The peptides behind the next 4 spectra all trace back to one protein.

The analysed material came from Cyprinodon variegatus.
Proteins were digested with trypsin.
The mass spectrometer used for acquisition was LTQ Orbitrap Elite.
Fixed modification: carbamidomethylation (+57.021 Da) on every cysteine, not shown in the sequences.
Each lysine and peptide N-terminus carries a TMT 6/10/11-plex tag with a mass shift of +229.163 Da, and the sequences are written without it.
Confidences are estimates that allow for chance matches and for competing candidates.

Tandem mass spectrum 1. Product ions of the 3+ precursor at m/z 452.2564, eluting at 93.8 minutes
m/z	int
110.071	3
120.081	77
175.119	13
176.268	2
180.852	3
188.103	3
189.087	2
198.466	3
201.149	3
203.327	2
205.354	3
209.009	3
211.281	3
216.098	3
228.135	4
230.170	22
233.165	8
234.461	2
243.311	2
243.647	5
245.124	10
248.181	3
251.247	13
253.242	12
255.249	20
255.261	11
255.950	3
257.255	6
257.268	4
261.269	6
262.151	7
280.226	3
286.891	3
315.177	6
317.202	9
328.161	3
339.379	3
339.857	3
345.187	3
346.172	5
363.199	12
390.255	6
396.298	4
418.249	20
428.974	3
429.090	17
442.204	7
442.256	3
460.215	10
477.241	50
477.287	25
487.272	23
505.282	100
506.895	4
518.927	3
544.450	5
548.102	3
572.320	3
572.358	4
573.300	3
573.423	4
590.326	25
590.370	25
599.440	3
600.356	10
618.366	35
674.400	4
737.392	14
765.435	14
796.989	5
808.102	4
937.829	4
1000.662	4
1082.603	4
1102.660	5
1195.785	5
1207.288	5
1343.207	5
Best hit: STSIFINTSR, 99%
Ion assignments:
120.08,imm F
175.12,y1
188.10,internal-NT-CO
189.09,internal-TS
216.10,internal-NT
228.14,internal-IN
230.17,cleaved tag
245.12,y2-NH3
262.15,y2
317.20,b1
345.19,y3-H2O
346.17,y3-NH3
363.20,y3
390.26,a2
418.25,b2
460.22,y4-NH3
477.24,y4
477.29,a3
487.27,b3-H2O
505.28,b3
572.32,y5-H2O
573.30,y5-NH3
590.33,y5
590.37,a4
600.36,b4-H2O
618.37,b4
737.39,y6
765.44,b5

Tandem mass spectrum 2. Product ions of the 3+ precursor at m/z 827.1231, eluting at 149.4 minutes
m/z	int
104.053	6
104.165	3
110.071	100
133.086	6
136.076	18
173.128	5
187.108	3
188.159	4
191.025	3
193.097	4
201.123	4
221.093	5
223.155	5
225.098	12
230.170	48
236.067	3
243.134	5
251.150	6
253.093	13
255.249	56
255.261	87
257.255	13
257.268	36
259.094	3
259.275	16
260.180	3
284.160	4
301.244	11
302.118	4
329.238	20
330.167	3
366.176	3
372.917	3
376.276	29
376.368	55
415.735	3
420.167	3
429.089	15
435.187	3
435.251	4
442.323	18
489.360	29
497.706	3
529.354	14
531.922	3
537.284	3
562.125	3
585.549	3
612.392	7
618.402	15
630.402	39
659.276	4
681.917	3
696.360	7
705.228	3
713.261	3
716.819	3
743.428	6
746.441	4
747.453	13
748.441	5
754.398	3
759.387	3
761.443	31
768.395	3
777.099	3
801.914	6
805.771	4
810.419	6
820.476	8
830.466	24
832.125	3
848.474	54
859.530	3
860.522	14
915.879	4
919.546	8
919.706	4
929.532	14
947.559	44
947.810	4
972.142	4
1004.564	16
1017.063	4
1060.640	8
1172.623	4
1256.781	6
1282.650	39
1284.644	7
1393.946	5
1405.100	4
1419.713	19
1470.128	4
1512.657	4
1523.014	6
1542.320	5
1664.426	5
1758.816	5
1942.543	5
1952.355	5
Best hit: VLSTMSVGYDHLSLEELK, 99%
Ion assignments:
104.05,imm M
110.07,imm H
136.08,imm Y
173.13,internal-LS-CO
187.11,internal-SV
193.10,internal-GY-CO
201.12,internal-LS
221.09,internal-GY
223.16,internal-HL-CO
225.10,internal-DH-CO
230.17,cleaved tag
243.13,internal-LE
251.15,internal-HL
253.09,internal-DH
259.09,internal-EE
301.24,a1
329.24,b1
330.17,internal-SLE
366.18,internal-DHL
376.28,y1
435.19,internal-VGYD
442.32,b2
489.36,y2
529.35,b3
612.39,b4-H2O
618.40,y3
630.40,b4
743.43,b5-H2O
761.44,b5
810.42,b13++
820.48,a6
830.47,b6-H2O
848.47,b6
860.52,y5
929.53,b7-H2O
1004.56,b8
1060.64,y7
1282.65,b10
1419.71,b11

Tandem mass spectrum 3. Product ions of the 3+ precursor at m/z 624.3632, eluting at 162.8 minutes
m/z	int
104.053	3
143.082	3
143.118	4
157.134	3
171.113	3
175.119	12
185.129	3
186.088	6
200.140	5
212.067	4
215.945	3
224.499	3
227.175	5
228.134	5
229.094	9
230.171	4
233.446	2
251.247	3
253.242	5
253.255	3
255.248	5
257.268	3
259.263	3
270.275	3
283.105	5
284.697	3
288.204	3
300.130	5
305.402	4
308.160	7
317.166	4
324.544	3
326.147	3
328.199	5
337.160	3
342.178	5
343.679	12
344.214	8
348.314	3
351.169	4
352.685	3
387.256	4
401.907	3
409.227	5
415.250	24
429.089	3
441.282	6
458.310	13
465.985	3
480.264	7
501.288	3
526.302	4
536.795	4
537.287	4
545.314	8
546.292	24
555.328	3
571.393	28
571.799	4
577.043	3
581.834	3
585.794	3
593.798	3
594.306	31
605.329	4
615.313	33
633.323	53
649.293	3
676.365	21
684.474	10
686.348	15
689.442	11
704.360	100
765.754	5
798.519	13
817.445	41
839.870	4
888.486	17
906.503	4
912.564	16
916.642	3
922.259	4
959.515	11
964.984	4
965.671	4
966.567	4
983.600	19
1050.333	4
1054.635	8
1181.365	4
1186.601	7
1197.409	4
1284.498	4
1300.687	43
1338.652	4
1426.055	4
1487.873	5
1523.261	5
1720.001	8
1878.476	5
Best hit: NAMSALAANNLLLGLR, 99%
Ion assignments:
104.05,imm M
143.08,internal-AA
143.12,internal-LG-CO
157.13,internal-AL-CO
171.11,internal-LG
175.12,y1
185.13,internal-AL
186.09,internal-AN
200.14,internal-NL-CO
227.18,internal-LL
228.13,internal-NL
229.09,internal-NN
230.17,cleaved tag
288.20,y2
300.13,internal-ANN
328.20,y3-NH3
342.18,internal-NNL
344.21,b1
387.26,a2
415.25,b2
441.28,y4-NH3
458.31,y4
546.29,b3
571.39,y5
605.33,a4
615.31,b4-H2O
633.32,b4
676.37,a5
684.47,y6
686.35,b5-H2O
704.36,b5
798.52,y7
817.45,b6
888.49,b7
912.56,y8
959.52,b8
966.57,y9-NH3
983.60,y9
1054.64,y10
1300.69,b11

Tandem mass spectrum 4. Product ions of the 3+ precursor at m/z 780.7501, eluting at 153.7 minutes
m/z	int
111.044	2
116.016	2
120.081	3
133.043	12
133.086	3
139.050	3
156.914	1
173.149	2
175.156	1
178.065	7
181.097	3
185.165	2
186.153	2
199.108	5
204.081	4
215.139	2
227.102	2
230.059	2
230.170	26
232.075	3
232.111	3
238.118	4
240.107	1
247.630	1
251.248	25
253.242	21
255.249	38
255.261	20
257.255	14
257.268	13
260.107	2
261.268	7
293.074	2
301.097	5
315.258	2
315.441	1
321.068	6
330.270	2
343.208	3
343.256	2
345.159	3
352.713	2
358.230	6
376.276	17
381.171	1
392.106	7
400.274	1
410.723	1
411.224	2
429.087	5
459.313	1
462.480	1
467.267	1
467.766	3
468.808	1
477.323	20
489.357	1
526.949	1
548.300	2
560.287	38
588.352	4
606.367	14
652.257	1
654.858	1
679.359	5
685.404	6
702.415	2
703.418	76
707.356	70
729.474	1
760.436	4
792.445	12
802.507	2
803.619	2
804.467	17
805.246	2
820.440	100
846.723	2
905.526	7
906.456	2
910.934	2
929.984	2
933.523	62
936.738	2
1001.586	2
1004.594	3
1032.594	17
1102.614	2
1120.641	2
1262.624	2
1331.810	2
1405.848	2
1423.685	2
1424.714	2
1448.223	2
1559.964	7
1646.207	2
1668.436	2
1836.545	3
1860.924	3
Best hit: QSDFLLVCCALTPETK, 99%
Ion assignments:
120.08,imm F
133.04,imm C(cam)
181.10,internal-TP-H2O
199.11,internal-TP
204.08,internal-CA-CO
215.14,internal-LT
227.10,internal-PE
230.17,cleaved tag
232.08,internal-CA
232.11,internal-VC-CO
260.11,internal-VC
293.07,internal-CC-CO
321.07,internal-CC
343.21,y4-H2O++
345.16,internal-CAL
358.23,b1
376.28,y1
392.11,internal-CCA
459.31,y2-H2O
477.32,y2
560.29,b3
588.35,y3-H2O
606.37,y3
679.36,a4
685.40,y4-H2O
703.42,y4
707.36,b4
792.45,a5
804.47,y5
820.44,b5
905.53,a6
933.52,b6
1004.59,a7
1032.59,b7
1423.69,b10

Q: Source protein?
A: Glyoxylate reductase/hydroxypyruvate reductase (A0A3Q2GP95).

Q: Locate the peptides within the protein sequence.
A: VLSTMSVGYDHLSLEELK (107-124), QSDFLLVCCALTPETK (238-253), STSIFINTSR (266-275), NAMSALAANNLLLGLR (333-348).

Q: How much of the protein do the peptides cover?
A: Residues covered: 60; residues in the protein: 358; coverage: 17%.